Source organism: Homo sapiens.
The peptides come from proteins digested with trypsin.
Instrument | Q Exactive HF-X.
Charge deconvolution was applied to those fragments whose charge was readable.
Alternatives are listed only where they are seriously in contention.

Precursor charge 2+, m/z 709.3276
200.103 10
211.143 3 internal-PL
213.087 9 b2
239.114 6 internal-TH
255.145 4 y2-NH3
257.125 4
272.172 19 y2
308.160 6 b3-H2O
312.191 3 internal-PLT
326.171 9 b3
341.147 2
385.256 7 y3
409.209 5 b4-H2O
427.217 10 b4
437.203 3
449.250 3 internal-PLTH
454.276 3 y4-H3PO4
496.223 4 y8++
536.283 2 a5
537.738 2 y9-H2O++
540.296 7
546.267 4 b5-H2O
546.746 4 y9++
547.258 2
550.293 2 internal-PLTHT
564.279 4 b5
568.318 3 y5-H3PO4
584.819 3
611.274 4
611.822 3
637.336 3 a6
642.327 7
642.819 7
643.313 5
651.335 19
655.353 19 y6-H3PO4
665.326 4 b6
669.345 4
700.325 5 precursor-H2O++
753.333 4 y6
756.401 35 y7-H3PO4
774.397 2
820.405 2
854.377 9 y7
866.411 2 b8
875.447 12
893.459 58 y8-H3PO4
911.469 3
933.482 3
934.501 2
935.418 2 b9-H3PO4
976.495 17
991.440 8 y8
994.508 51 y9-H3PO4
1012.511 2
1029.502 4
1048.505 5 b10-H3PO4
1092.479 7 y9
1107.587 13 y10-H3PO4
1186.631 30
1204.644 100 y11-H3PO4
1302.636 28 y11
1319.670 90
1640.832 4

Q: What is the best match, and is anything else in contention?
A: DPLTHTSNS(ph)LPR
Certainty: 0.95
Not ruled out: none in contention

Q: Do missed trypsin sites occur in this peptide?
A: Missed cleavages: none.

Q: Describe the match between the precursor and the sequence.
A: Using the theoretical m/z of 709.3272, one obtains an error of +0.6 ppm.